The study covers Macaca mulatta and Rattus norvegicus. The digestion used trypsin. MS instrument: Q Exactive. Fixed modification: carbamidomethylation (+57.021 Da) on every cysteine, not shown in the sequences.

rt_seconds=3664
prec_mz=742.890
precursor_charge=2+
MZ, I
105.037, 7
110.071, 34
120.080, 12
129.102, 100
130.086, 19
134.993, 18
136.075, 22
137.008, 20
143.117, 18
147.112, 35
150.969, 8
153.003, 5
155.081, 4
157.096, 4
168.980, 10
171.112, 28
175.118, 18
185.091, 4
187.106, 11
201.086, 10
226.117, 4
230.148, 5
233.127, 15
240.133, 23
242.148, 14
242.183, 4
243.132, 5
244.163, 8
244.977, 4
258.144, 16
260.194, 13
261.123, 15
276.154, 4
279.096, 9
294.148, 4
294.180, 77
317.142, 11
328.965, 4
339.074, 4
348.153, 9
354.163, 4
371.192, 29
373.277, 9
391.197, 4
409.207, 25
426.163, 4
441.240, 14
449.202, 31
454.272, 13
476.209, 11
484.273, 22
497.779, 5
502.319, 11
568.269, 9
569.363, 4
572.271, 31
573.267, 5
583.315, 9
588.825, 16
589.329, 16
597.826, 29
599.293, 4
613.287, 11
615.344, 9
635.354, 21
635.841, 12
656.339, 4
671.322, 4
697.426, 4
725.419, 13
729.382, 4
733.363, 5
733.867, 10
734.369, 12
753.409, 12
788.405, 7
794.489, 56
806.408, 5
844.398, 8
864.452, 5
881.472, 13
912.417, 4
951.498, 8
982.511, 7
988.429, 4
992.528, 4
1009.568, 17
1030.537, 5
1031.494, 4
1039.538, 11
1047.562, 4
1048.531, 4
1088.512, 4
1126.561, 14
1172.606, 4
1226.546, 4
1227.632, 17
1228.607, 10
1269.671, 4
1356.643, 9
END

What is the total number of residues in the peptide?
Residues: 14.

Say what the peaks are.
147.112 -> y1 +K, 260.194 -> y2 +L, 454.272 -> y4 +GH, 583.315 -> y5 +E, 753.409 -> y7 +GI, 881.472 -> y8 +Q, 441.240 -> y8^2+, 982.511 -> y9 +T, 1039.538 -> y10 +G, 1126.561 -> y11 +S, 1227.632 -> y12 +T, 1356.643 -> y13 +E, 258.144 -> b2 +KE, 1031.494 -> b10, 1088.512 -> b11 +G, 613.287 -> b12^2+ +H, 129.102 -> y1-H2O, 130.086 -> y1-NH3, 242.183 -> y2-H2O, 864.452 -> y8-NH3, 240.133 -> b2-H2O, 230.148 -> a2, 733.867 -> precursor-H2O^2+, 734.369 -> precursor-NH3^2+, 110.071 -> immonium H

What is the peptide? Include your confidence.
KETSGTQGIEGHLK, 99%

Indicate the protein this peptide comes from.
NADH dehydrogenase [ubiquinone] flavoprotein 3, mitochondrial isoform a (NDUFV3, H9FUU3, Macaca mulatta), residues 352 to 365; it is shared, with other genes numbering 1.

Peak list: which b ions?
b2, b10, b11 and b12.

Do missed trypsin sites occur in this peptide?
The count is 1, after K1.